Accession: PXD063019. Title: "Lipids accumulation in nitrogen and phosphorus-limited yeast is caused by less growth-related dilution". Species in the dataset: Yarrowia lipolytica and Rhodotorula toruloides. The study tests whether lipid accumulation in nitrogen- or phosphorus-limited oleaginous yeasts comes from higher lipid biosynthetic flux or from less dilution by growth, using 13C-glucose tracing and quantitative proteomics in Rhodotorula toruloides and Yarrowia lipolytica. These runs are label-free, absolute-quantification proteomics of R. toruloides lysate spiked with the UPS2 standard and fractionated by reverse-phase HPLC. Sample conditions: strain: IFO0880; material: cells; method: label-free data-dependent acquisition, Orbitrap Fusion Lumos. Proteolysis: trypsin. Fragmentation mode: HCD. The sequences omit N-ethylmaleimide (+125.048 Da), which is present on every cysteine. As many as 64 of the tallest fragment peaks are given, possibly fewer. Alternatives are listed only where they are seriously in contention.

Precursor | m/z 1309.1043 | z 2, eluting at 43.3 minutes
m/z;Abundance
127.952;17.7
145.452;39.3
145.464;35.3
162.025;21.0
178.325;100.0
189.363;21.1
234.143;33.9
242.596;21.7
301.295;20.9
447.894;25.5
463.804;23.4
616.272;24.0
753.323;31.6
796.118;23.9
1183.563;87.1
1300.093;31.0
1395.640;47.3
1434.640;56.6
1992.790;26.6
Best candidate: RYETAVSTFQPDQNQVTTSDDSK
Match probability: 60%
Competing matches: something unlisted [40%]
Precursor neutral mass: 2616.194 Da
Marked peaks:
m/z 234.143: y2
m/z 753.323: y7
m/z 1183.563: b10
m/z 1300.093: prec-H2O^2+
m/z 1395.640: b12
m/z 1434.640: y13